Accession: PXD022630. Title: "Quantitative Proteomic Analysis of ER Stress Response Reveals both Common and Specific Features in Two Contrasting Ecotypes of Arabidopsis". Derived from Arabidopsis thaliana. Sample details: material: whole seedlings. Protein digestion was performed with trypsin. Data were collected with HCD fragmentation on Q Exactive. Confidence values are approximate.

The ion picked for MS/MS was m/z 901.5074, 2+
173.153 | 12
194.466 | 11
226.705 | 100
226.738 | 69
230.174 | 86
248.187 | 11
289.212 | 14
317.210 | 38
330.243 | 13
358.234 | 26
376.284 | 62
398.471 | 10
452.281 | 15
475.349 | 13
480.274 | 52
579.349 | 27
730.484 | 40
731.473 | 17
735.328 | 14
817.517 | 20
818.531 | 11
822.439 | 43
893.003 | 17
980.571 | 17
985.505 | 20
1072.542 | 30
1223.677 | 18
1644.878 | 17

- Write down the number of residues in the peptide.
  12 residues.

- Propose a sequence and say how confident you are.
    [TMT6plex]-SYVNEYSPSAVK[TMT6plex], 99%

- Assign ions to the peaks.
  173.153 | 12 ?
194.466 | 11 ?
226.705 | 100 ?
226.738 | 69 ?
230.174 | 86 tag ion
248.187 | 11 ?
289.212 | 14 a1
317.210 | 38 b1
330.243 | 13 ?
358.234 | 26 ?
376.284 | 62 y1
398.471 | 10 ?
452.281 | 15 a2
475.349 | 13 y2
480.274 | 52 b2
579.349 | 27 b3
730.484 | 40 y5
731.473 | 17 ?
735.328 | 14 ?
817.517 | 20 y6
818.531 | 11 y6 13C
822.439 | 43 b5
893.003 | 17 prec-NH3^2
980.571 | 17 ?
985.505 | 20 b6
1072.542 | 30 b7
1223.677 | 18 y9
1644.878 | 17 ?

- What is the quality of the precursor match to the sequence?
  theoretical_mz=901.4905; error=+18.8 ppm.

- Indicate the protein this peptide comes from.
  Probable inactive receptor kinase RLK902 (RLK902, Q9LVI6), residues 325 to 336 (shared; other genes: 2).

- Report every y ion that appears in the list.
  y1, y2, y5, y6 and y9.